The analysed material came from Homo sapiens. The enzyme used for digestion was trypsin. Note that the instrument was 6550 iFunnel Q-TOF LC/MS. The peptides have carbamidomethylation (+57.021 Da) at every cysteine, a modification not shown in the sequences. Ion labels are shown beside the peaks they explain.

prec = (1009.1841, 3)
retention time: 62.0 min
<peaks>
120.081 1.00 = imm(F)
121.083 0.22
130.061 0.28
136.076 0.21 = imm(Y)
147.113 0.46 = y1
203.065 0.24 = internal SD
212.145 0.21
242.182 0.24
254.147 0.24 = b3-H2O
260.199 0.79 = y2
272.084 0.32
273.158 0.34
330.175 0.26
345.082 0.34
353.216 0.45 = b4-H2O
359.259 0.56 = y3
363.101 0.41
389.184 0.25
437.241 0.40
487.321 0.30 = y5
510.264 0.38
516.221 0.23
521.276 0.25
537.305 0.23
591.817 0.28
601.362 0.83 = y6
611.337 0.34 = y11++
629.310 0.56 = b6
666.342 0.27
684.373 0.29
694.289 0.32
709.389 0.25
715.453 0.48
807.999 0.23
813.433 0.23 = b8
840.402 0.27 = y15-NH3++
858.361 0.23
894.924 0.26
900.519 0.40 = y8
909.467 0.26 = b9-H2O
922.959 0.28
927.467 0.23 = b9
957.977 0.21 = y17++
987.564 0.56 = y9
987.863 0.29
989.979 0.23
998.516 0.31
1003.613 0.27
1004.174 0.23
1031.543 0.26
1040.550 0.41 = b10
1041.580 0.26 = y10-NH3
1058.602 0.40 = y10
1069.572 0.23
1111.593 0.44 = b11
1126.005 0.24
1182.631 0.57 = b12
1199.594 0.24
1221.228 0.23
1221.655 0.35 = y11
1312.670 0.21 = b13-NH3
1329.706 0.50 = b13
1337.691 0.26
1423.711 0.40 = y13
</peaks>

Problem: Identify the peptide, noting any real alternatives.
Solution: LGTVEELANLAAFLCSDYASWINGAVIK
Confidence: near certain

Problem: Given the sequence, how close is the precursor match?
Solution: The error is +1.3 ppm relative to the theoretical m/z of 1009.1828.